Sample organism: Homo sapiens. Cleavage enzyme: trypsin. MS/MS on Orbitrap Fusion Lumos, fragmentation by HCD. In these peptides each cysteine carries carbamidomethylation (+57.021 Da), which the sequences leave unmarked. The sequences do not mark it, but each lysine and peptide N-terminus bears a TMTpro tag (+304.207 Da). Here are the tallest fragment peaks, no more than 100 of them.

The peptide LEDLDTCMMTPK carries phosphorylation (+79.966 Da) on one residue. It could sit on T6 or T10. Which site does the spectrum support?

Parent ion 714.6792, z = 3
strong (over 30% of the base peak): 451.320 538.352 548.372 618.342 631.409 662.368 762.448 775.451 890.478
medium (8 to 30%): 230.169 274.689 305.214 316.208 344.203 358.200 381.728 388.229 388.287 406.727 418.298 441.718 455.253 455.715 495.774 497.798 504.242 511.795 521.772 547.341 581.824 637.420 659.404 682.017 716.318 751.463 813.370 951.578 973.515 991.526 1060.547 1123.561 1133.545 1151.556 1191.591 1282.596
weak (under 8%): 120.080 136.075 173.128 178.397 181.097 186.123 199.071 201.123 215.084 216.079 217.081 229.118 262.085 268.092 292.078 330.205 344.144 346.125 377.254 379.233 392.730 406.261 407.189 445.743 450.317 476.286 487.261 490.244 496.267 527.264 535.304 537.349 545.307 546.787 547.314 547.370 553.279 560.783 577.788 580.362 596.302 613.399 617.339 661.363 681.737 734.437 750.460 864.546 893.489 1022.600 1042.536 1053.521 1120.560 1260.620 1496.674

b(6) at 991.526, b(7) at 1151.556 and b(8) at 1282.596 can be matched with the modification on T10, but not with it on T6. LEDLDTCMMT[Phospho]PK, modified at T10.

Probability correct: 99%
Explained peaks:
m/z 199.071: internal DT-H2O
m/z 201.123: internal DL-CO
m/z 217.081: internal DT
m/z 229.118: internal DL
m/z 262.085: internal TC
m/z 274.689: y(2)^2
m/z 292.078: internal CM
m/z 305.214: whole tag
m/z 316.208: y(3)-H3PO4^2
m/z 344.144: internal DLD
m/z 381.728: y(4)-H3PO4^2
m/z 418.298: b(1)
m/z 451.320: y(1)
m/z 527.264: y(6)-H3PO4^2
m/z 547.341: b(2)
m/z 548.372: y(2)
m/z 577.788: y(7)-H3PO4^2
m/z 631.409: y(3)-H3PO4
m/z 662.368: b(3)
m/z 682.017: precursor-H3PO4^3
m/z 762.448: y(4)-H3PO4
m/z 775.451: b(4)
m/z 890.478: b(5)
m/z 893.489: y(5)-H3PO4
m/z 973.515: b(6)-H2O
m/z 991.526: b(6)
m/z 1053.521: y(6)-H3PO4
m/z 1123.561: a(7)
m/z 1133.545: b(7)-H2O
m/z 1151.556: b(7)
m/z 1282.596: b(8)
m/z 1496.674: b(10)-H3PO4